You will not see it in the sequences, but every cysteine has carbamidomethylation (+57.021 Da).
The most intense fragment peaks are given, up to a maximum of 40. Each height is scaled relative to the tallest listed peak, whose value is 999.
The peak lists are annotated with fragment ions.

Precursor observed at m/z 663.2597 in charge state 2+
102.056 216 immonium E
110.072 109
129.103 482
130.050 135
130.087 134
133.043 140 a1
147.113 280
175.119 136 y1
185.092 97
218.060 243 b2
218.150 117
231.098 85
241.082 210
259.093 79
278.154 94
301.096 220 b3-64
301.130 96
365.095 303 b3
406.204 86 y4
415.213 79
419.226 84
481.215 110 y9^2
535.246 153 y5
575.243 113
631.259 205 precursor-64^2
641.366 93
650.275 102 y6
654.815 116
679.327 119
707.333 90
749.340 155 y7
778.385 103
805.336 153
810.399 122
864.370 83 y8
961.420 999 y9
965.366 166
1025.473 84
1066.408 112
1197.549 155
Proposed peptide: CGM(+15.99)PDVDESGSR
Certainty: almost certain, 99%
Chemical formula: C49H80N16O23S2 | Precursor error: +1.9 ppm | Precursor neutral mass: 1324.505 Da | Order taken from the database: C1-G2, S9-S11

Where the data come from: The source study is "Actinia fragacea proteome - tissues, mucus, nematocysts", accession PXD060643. The sample originates from Actinia fragacea. Conditions of this sample: extract: SDT buffer protein extract, trypsin digest. The protease here was trypsin. Fragmentation: HCD; instrument: Q Exactive HF.